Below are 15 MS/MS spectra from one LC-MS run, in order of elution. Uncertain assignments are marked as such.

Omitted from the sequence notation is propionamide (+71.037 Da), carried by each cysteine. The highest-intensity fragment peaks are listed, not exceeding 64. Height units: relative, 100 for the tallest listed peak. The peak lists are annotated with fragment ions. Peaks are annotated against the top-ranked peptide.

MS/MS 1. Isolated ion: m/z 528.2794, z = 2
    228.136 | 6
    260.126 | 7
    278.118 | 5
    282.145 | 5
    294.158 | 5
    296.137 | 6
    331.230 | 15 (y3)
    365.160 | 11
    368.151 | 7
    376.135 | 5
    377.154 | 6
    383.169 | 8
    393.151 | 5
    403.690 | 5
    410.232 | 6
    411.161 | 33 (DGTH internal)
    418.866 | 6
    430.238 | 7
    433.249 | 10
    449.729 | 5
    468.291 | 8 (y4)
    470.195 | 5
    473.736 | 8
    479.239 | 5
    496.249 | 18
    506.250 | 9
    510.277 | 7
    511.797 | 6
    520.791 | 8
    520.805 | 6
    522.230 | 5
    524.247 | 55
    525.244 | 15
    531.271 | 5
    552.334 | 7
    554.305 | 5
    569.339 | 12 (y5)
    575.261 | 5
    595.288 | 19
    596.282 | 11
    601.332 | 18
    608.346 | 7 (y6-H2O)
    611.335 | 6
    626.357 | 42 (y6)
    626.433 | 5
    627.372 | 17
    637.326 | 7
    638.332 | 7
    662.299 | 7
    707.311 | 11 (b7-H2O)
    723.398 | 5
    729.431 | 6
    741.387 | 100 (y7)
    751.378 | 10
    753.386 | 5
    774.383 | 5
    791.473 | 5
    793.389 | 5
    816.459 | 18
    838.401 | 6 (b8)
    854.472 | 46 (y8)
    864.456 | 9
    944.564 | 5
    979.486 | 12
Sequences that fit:
1. SNIDGTHIAK (confidence 0.99)
PTMs: none
Protein: Glucose-6-phosphate isomerase (GPI, P06744)

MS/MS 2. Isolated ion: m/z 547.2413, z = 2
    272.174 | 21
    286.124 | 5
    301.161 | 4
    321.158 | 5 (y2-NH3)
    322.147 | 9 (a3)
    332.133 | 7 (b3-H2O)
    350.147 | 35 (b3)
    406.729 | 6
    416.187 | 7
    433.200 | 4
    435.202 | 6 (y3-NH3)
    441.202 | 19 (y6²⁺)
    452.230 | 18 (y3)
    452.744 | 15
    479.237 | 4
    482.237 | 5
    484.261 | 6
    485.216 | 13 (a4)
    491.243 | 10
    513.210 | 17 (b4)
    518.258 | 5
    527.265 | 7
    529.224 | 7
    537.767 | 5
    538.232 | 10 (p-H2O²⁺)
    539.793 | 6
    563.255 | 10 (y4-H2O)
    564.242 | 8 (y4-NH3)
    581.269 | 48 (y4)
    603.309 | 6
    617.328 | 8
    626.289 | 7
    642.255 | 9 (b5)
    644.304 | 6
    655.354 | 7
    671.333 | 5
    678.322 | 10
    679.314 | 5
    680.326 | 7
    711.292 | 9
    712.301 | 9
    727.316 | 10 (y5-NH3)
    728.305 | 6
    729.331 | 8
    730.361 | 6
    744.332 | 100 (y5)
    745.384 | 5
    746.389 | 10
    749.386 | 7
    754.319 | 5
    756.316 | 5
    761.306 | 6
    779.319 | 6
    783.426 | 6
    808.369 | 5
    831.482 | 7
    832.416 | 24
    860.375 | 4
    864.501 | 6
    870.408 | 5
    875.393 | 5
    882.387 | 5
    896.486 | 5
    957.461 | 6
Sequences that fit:
1. [Glu->pyro-Glu]-ETHYENYR (confidence 0.70)

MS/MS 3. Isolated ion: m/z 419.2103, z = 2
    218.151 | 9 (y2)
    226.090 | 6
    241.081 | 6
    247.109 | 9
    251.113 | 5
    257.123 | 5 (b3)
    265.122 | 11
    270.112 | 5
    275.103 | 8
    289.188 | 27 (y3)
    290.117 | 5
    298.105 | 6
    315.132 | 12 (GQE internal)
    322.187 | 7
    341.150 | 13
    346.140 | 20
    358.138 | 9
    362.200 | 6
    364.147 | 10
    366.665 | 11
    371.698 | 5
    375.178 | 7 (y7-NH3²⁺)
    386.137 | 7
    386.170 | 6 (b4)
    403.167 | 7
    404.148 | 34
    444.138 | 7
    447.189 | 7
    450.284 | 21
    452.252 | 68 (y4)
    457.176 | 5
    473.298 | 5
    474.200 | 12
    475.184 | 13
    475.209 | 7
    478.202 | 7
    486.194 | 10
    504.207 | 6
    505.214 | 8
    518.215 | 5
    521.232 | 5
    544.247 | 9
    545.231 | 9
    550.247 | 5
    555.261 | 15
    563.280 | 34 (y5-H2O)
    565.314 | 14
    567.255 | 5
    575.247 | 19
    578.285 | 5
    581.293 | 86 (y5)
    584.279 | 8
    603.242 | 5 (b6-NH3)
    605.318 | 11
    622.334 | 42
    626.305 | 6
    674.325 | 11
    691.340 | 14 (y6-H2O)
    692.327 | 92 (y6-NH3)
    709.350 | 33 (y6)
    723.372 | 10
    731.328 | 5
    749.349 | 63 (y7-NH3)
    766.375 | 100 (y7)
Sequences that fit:
1. AGQEYAAK (confidence 0.99)
PTMs: none
Protein: Calcium/calmodulin-dependent protein kinase type II subunit alpha (CAMK2A, Q9UQM7)

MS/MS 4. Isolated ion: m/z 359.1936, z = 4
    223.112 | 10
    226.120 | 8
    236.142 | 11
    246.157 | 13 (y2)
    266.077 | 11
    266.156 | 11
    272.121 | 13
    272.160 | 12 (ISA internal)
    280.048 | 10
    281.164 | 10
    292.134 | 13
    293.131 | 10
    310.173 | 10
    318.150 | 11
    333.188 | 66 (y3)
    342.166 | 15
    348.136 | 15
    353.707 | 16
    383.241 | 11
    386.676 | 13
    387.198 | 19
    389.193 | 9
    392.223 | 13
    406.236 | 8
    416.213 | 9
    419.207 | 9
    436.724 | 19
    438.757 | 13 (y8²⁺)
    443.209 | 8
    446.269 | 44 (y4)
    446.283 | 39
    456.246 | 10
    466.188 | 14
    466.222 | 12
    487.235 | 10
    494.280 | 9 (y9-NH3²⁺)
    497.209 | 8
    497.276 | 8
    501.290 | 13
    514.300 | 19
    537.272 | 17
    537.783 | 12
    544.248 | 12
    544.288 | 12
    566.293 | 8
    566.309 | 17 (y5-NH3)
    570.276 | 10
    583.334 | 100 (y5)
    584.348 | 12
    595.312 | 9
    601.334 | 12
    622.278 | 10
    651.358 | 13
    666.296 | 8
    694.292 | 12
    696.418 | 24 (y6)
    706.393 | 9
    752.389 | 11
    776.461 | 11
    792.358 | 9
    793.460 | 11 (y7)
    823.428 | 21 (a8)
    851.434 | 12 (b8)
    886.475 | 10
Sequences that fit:
1. AKDDQT[Dehydrated]PLHISAR (confidence 0.80)

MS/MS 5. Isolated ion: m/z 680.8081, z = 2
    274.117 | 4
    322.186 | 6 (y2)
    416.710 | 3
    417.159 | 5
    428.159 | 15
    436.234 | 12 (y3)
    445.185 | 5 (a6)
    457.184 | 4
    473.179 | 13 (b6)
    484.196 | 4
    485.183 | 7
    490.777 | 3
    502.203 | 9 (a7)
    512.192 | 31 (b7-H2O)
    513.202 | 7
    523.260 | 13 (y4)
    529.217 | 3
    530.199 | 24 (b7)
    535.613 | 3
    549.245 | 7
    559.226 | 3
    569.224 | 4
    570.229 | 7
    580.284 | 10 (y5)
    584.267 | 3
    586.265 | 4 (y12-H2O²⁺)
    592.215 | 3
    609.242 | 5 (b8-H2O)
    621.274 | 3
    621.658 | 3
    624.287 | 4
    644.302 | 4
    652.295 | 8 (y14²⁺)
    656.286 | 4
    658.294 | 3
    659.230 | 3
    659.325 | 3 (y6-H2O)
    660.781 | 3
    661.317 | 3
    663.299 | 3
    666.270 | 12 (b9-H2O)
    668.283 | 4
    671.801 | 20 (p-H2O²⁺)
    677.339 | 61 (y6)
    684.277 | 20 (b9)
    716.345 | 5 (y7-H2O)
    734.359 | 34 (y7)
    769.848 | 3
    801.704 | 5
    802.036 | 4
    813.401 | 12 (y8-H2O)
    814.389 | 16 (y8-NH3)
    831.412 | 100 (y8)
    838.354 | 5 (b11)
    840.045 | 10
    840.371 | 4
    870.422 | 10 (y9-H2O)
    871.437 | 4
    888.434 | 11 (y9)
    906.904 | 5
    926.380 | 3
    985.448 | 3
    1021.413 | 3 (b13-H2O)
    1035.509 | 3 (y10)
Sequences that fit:
1. GGGGN[Ammonia-loss]FGPGPGSNFR (confidence 0.70)

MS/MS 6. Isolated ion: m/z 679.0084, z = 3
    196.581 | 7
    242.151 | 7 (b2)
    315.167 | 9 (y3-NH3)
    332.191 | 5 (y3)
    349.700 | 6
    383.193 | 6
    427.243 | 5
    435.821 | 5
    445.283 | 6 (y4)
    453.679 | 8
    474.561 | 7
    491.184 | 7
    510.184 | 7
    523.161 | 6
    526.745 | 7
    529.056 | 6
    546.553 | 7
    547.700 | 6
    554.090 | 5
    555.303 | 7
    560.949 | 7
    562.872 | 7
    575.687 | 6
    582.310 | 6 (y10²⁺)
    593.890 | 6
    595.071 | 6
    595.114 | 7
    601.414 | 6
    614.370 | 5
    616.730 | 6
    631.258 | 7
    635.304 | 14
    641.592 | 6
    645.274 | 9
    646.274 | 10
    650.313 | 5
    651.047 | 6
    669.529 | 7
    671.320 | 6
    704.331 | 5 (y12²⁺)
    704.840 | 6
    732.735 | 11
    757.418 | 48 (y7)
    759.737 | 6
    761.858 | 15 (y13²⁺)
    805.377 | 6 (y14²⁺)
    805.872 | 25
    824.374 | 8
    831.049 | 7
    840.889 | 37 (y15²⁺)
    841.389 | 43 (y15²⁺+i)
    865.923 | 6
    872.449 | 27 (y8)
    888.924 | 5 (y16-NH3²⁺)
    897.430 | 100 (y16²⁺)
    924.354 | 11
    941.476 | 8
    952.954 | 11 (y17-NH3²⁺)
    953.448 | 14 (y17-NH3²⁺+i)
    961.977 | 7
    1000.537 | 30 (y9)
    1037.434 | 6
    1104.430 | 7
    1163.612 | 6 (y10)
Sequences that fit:
1. LQIASDEN[Deamidated]YKDPTNLQGK (confidence 0.95)
PTMs: deamidation on N8
Protein: Spectrin alpha chain, non-erythrocytic 1 (SPTAN1, Q13813)

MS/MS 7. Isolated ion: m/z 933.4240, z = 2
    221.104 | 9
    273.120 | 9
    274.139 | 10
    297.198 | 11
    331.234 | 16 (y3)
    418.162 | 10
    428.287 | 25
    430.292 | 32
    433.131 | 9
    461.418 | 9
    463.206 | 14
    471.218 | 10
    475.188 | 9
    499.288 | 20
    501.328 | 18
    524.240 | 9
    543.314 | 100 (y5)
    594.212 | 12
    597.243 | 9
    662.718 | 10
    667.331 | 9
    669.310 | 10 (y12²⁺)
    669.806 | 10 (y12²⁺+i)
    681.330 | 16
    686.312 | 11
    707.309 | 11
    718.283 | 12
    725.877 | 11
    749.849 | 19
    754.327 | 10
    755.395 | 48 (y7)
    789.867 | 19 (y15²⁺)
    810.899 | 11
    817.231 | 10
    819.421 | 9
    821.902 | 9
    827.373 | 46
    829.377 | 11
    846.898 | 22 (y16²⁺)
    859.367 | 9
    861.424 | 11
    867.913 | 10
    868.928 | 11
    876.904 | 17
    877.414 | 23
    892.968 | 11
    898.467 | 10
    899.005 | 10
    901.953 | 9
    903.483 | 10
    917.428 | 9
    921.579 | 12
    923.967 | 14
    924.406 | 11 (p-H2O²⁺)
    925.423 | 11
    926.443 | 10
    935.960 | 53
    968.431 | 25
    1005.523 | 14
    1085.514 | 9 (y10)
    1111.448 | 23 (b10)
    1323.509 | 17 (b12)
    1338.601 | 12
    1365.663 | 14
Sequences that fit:
1. [Delta:H(2)C(2)]-M[Oxidation]NGALDHSDQPDPDAIK (confidence 0.40)

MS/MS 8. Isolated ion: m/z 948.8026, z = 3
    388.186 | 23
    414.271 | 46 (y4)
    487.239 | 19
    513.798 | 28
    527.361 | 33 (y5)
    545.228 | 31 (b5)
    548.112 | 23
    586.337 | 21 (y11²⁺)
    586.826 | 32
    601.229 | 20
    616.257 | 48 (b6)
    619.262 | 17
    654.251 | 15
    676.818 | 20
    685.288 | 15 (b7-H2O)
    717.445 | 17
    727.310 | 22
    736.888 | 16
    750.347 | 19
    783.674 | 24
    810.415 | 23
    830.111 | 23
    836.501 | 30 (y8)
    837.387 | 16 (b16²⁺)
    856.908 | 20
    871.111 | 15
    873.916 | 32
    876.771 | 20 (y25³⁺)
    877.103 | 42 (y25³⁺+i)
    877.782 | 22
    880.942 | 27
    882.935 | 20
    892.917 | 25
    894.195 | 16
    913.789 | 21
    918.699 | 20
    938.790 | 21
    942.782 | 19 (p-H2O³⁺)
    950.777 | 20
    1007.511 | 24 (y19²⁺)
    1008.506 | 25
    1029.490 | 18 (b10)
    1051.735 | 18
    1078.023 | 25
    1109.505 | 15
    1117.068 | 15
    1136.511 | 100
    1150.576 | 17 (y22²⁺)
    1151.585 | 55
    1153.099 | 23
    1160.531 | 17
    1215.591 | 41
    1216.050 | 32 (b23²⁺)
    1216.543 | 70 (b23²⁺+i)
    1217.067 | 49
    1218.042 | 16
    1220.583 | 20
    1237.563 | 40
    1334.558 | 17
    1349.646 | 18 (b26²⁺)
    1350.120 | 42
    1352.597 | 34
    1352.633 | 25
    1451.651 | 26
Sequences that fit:
1. TDQAEASKPTWGTQGDFSTTHALPAVK (confidence 0.90)
PTMs: none
Protein: Calcium-dependent secretion activator 1 (CADPS, Q9ULU8)

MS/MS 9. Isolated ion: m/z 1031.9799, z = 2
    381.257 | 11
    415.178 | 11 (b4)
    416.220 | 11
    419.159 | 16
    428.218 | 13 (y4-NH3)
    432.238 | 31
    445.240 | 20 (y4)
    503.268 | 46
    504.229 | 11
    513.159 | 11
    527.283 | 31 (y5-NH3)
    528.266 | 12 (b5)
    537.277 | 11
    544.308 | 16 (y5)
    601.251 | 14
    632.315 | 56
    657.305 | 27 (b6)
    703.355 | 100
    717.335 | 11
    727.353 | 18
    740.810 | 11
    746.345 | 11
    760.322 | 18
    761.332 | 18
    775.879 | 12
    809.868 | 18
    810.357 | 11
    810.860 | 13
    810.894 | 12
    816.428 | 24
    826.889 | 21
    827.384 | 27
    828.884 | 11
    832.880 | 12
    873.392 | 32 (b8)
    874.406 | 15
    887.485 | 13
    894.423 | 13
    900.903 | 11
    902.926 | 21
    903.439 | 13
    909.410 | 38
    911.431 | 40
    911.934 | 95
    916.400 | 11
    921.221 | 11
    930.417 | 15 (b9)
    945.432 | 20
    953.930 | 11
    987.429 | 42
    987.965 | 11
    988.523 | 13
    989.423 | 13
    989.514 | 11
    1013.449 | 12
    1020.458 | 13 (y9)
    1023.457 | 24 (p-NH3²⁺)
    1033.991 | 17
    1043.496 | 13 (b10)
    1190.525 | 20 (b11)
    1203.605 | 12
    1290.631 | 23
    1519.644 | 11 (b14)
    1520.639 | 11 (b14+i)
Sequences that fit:
1. VAEDLESEGLM[Oxidation]AEEVQAVQ (confidence 0.99)
PTMs: oxidation on M11
Protein: Spectrin alpha chain, non-erythrocytic 1 (SPTAN1, Q13813)

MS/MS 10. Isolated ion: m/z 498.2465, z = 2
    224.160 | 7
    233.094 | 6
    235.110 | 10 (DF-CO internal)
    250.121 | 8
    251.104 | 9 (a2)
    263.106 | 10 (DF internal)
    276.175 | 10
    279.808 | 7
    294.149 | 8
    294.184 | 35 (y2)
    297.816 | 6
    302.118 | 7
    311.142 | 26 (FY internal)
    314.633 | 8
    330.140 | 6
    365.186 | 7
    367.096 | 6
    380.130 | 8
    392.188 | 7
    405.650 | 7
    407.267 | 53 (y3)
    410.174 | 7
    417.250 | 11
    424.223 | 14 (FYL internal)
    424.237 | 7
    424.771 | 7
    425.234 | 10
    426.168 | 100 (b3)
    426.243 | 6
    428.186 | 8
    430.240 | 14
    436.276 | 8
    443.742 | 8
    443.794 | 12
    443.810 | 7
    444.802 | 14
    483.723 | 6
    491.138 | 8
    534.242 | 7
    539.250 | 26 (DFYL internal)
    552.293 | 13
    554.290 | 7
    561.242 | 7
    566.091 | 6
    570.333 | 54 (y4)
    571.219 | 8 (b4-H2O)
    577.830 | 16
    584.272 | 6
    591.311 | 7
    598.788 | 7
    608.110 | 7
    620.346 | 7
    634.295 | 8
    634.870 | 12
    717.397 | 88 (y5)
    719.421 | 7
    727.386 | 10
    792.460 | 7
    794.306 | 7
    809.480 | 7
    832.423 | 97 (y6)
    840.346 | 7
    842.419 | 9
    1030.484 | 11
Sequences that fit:
1. YDFYLFK (confidence 0.99)
PTMs: none
Protein: Transcriptional regulator QRICH1 (QRICH1, Q2TAL8)

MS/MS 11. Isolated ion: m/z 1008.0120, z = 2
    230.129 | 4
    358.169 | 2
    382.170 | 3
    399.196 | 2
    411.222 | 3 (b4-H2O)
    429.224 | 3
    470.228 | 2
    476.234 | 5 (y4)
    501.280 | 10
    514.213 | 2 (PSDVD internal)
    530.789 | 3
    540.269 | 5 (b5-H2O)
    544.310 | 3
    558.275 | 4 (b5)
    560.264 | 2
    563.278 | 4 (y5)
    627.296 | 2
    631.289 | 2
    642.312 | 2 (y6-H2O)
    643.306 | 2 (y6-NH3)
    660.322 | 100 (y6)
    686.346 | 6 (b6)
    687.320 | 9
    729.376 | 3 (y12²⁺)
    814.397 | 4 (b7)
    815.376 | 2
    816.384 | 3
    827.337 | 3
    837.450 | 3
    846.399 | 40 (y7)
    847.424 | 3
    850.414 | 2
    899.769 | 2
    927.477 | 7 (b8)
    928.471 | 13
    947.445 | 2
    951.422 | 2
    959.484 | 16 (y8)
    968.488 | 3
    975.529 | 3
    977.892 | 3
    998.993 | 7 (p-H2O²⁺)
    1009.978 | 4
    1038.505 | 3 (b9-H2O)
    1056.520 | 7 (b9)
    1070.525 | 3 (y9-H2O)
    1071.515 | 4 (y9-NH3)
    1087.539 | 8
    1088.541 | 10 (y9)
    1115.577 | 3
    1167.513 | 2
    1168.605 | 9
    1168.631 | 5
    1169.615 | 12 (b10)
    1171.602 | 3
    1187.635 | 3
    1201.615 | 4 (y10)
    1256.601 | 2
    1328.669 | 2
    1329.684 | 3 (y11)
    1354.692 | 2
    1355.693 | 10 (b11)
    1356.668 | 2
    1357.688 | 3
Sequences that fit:
1. VELSEQQLQ[Deamidated]LWPSDVDK (confidence 0.95)
PTMs: deamidation on Q9
Protein: 2',3'-cyclic-nucleotide 3'-phosphodiesterase (CNP, P09543)

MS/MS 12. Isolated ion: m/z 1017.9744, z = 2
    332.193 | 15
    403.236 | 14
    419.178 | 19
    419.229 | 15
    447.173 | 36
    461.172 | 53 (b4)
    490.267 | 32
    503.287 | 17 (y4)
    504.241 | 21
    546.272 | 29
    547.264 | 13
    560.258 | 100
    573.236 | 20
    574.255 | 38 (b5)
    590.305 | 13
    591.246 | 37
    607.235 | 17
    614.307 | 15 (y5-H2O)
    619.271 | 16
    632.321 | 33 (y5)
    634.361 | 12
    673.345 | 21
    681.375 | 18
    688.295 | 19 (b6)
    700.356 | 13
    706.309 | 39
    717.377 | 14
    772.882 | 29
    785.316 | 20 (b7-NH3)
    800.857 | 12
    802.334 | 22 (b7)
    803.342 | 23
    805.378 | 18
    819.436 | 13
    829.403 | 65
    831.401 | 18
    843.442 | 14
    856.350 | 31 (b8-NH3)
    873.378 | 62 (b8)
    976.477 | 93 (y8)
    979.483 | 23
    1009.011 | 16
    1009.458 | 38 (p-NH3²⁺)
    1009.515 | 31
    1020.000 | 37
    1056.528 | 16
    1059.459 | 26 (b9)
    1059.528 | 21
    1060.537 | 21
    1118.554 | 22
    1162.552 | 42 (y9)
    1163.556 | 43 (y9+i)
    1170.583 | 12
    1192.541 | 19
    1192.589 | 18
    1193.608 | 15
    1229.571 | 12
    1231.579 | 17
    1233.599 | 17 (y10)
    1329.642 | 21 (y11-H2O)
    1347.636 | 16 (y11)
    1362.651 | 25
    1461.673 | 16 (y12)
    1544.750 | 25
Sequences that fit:
1. [Formyl]-MVSDINNAWGCLEQVEK (confidence 0.65)
2. MVS[Formyl]DINNAWGCLEQVEK (confidence 0.20)
The fragments leave the site open.
Protein: Alpha-actinin-1 (ACTN1, P12814)

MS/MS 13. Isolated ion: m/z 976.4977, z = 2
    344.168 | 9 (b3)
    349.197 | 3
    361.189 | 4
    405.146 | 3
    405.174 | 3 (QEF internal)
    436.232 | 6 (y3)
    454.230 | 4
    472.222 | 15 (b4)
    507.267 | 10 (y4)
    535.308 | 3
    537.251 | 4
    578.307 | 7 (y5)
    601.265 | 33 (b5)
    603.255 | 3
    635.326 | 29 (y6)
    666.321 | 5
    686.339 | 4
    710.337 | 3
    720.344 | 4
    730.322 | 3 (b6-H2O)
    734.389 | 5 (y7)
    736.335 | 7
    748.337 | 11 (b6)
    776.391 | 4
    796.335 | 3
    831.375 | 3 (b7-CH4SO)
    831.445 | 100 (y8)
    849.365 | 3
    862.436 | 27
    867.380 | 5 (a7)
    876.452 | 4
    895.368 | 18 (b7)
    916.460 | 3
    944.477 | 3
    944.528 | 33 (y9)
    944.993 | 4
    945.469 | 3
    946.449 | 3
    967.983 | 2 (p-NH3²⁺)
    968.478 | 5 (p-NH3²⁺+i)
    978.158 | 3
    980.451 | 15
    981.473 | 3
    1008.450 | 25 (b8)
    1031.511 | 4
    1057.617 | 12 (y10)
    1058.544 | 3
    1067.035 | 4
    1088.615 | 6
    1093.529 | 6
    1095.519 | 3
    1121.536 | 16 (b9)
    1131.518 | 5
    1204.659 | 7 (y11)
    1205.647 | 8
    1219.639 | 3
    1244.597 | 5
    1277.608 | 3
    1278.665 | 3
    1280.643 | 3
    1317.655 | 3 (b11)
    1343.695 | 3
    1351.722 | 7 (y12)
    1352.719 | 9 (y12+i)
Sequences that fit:
1. [Formyl]-LAMQEFM[Oxidation]ILPVGAANFR (confidence 0.90)
PTMs: formylation on the N-terminus and oxidation on M7
Protein: Alpha-enolase (ENO1, P06733)

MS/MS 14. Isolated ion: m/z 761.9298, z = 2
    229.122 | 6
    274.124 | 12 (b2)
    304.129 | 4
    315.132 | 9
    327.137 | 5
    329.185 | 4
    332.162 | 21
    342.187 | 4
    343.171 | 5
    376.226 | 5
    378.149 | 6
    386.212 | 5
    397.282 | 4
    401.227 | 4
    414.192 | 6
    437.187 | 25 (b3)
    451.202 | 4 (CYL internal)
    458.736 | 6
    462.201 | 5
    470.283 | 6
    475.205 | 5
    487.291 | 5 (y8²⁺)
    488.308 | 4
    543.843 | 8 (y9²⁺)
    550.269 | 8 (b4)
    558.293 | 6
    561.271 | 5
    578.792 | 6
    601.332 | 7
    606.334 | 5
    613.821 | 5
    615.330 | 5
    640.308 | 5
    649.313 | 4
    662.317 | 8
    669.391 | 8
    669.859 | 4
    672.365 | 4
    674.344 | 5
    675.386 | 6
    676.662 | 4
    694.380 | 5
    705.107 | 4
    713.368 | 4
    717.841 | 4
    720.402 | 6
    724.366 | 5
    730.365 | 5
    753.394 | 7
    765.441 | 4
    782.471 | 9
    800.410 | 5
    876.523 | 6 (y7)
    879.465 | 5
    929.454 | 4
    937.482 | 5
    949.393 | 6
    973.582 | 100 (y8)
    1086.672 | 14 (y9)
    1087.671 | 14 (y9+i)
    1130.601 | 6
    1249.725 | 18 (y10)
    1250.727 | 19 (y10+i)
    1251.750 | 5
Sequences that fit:
1. VCYLPLNTFLLR (confidence 0.65)

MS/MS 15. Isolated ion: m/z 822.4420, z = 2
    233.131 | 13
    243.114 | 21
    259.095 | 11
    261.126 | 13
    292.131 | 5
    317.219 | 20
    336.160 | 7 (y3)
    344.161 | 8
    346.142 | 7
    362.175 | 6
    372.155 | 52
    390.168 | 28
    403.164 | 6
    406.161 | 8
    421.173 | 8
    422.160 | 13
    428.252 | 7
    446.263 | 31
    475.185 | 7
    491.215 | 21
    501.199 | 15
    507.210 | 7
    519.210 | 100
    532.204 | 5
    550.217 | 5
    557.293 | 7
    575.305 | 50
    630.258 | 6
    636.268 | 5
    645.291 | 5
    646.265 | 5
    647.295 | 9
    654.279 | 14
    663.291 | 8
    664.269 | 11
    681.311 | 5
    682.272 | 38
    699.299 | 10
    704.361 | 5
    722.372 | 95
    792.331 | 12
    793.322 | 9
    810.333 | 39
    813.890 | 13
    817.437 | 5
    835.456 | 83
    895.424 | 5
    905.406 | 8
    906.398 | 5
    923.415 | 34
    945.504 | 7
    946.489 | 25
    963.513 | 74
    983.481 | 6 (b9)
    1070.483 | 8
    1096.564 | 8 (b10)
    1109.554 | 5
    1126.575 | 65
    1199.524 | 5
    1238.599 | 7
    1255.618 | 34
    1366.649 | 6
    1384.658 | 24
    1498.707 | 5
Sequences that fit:
1. IDGVEQLNNILVIGM[Oxidation] (confidence 0.35)

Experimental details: The biological material was derived from Homo sapiens. Sample details: material: cerebral cortex; clinical group: chronic traumatic encephalopathy; extract: sarkosyl-insoluble fraction. For digestion, trypsin was used. The mass spectrometer was timsTOF Pro.